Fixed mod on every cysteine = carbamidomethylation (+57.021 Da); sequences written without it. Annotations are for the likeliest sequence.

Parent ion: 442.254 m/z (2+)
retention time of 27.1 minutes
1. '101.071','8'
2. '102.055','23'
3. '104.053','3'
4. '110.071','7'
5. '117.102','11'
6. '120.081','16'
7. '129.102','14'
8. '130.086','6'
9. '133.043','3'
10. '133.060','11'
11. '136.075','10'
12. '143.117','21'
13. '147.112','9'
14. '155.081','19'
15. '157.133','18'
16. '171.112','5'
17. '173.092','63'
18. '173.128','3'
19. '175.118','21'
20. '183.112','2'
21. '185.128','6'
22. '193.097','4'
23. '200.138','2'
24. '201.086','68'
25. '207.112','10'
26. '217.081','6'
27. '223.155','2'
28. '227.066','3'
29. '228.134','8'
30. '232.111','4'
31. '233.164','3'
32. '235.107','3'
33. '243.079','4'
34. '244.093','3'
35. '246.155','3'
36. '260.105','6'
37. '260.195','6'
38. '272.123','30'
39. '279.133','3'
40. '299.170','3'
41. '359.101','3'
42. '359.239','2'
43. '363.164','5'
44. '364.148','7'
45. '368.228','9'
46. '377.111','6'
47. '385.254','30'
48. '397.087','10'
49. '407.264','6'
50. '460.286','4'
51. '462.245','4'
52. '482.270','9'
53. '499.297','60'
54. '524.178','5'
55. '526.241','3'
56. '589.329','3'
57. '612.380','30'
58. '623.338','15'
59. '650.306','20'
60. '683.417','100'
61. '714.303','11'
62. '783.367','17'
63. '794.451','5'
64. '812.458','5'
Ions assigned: 101.071 = Q immonium, 102.055 = a1, 143.117 = internal AV-CO, 171.112 = internal AV, 173.092 = a2, 175.118 = y1, 201.086 = b2, 272.123 = b3, 612.380 = y5, 683.417 = y6
Assignment: EAAVPQLR
Match probability: 0.15
Could also be: AEAVPQLR (confidence 0.15); PSSLNIPR (confidence 0.15); anything else (confidence 0.55)

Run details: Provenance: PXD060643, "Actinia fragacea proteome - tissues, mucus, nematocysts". The sample comes from Actinia fragacea. Recorded for this sample: material: nematocysts; extract: SDT buffer protein extract, trypsin digest. Protease for the digest: trypsin. Source instrument: Q Exactive HF.